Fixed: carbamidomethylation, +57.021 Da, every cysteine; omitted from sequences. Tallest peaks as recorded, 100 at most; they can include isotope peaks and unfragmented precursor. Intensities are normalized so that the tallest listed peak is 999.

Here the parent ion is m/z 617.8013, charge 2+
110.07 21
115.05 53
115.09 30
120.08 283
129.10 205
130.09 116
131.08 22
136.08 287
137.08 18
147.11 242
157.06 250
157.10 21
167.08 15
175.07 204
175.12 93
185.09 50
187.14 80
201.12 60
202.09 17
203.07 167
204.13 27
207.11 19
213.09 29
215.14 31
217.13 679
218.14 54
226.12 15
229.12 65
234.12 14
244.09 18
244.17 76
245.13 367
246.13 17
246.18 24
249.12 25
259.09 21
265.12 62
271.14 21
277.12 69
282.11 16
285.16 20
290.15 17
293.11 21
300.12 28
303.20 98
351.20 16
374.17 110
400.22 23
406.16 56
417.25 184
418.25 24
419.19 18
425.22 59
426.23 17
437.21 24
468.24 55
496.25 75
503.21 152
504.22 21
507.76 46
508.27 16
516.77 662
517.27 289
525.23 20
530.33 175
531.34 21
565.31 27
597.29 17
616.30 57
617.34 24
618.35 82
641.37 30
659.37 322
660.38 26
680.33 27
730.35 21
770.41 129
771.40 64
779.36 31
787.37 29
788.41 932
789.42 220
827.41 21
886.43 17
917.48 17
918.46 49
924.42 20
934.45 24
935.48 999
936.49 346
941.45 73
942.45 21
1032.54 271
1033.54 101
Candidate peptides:
* SDPFEEINGVK - 0.99
Modified residues: none | Chemical formula: C54H83N13O20 | Calculated monoisotopic mass: 1233.5877 Da | Precursor mass error: +0.3 ppm | Explained intensity: 78% | Bonds covered: 9 of 10 | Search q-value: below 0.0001 | Measured neutral mass: 1233.588 Da | Stretches of unproven order: S1-D2
Labelled peaks: 120.08 immonium F; 129.10 y1-H2O; 130.09 y1-NH3; 147.11 y1; 157.10 internal-GV; 175.07 a2; 185.09 internal-DP-CO; 203.07 b2; 213.09 internal-DP; 217.13 internal-PF-CO; 218.14 internal-PF-CO 13C; 245.13 internal-PF; 246.13 internal-PF 13C; 246.18 y2; 249.12 internal-FE-CO; 259.09 internal-EE; 271.14 internal-NGV; 277.12 internal-FE; 282.11 b3-H2O; 285.16 internal-ING; 300.12 b3; 303.20 y3; 374.17 internal-PFE; 400.22 y4-NH3; 406.16 internal-FEE; 417.25 y4; 418.25 y4 13C; 468.24 y8 2+; 503.21 internal-PFEE; 504.22 internal-PFEE 13C; 507.76 y9-H2O 2+; 508.27 y9-H2O 2+ 13C; 516.77 y9 2+; 517.27 y9 2+ 13C; 530.33 y5; 531.34 y5 13C; 641.37 y6-H2O; 659.37 y6; 660.38 y6 13C; 788.41 y7; 789.42 y7 13C; 917.48 y8-H2O; 918.46 y8-NH3; 935.48 y8; 936.49 y8 13C; 1032.54 y9; 1033.54 y9 13C

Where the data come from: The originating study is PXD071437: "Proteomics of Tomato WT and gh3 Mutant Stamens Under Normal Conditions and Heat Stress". Derived from Solanum lycopersicum. The sample: strain: Micro-Tom; material: stamens from 10 mm floral buds. The protease here was trypsin. Mass spectrometer: Q Exactive.